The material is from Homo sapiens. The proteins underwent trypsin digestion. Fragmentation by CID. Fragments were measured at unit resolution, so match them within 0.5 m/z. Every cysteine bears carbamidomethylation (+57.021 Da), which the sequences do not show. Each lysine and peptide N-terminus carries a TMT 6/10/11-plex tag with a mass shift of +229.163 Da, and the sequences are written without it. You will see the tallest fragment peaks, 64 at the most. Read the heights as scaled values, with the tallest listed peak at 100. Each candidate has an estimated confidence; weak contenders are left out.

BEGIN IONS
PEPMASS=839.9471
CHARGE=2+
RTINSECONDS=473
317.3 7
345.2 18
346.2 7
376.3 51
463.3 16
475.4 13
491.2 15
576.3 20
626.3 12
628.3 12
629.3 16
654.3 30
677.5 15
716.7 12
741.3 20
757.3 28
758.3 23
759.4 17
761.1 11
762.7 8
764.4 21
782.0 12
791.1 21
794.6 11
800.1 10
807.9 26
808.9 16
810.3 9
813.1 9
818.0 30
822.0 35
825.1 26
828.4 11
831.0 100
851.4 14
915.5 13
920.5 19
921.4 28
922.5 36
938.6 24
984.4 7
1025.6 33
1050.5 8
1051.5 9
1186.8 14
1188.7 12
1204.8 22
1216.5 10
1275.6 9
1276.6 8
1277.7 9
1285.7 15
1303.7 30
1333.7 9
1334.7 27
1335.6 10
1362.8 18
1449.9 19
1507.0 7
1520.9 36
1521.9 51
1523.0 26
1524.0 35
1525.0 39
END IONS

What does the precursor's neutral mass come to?
By the relation M = (m/z − 1.00728) × 2, M is 1677.880 Da.

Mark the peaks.
- 475.4: y2 +VK
- 576.3: y3 +T
- 677.5: y4 +T
- 764.4: y5 +S
- 851.4: y6 +S
- 938.6: y7 +S
- 1025.6: y8 +S
- 1188.7: y9 +Y
- 1275.6: y10 +S
- 1362.8: y11 +S
- 317.3: b1 +S
- 491.2: b3 +SS
- 654.3: b4 +Y
- 741.3: b5 +S
- 828.4: b6 +S
- 915.5: b7 +S
- 1303.7: b11
- 920.5: y7-H2O
- 921.4: y7-NH3
- 810.3: b6-H2O
- 984.4: b8-H2O
- 1285.7: b11-H2O
- 463.3: a3
- 626.3: a4
- 376.3: y1 or a2
- 831.0: precursor-H2O²⁺
- 1276.6: y10+i

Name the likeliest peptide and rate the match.
SSSYSSSSTTVK - almost certain, 99%